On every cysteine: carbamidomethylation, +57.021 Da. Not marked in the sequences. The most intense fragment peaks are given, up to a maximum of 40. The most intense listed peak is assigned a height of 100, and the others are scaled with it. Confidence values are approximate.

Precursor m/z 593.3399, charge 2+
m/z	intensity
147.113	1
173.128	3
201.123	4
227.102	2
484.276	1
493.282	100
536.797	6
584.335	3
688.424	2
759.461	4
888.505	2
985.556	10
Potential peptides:
1. LSPEASDLIIK (secure)
Elemental formula: C53H92N12O18
Calculated monoisotopic mass: 1184.6653 Da
Precursor error: -0.0 ppm
Matched intensity: 100%
Measured neutral mass: 1184.665 Da
Order taken from the database: S6-I10
Marked peaks: {"147.11": "y1", "173.13": "a2", "201.12": "b2", "227.10": "int(PE)", "484.28": "y9-H2O++", "493.28": "y9++", "536.80": "y10++", "584.34": "precursor-H2O++", "688.42": "y6", "759.46": "y7", "888.51": "y8", "985.56": "y9"}

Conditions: The sample: run type: standard. The method of fragmentation was HCD. The sample consists of synthetic peptides.